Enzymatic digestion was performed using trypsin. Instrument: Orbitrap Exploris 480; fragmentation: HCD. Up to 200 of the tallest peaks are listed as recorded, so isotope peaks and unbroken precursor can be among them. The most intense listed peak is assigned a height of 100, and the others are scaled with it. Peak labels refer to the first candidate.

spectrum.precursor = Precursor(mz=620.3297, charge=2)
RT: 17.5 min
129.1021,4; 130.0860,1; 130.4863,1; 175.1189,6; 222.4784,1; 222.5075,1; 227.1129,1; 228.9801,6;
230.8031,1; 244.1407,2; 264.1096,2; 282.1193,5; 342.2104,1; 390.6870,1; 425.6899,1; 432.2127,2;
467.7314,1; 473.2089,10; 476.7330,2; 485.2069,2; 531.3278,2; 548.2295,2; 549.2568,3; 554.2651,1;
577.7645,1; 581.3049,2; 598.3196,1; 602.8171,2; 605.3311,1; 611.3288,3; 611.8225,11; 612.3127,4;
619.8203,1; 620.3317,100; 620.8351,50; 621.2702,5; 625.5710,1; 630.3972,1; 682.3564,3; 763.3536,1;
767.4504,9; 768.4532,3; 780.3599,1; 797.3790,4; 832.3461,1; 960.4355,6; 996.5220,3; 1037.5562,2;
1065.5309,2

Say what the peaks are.
y1 175.1189, b2-NH3 227.1129, b2 244.1407, y3-NH3 342.2104, b7²⁺ 390.6870, b8-H2O²⁺ 432.2127, b9-H2O²⁺ 467.7314, b4 473.2089, b9²⁺ 476.7330, y5 531.3278, parent-H2O²⁺ 611.3288, parent-NH3²⁺ 611.8225, parent²⁺ 620.3317, parent²⁺+i 620.8351, y6 630.3972, b7-NH3 763.3536, y7 767.4504, y7+i 768.4532, y9 996.5220, b10 1065.5309

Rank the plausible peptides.
* SRNDHVATALR | secure

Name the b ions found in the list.
b2, b4, b7, b9 and b10.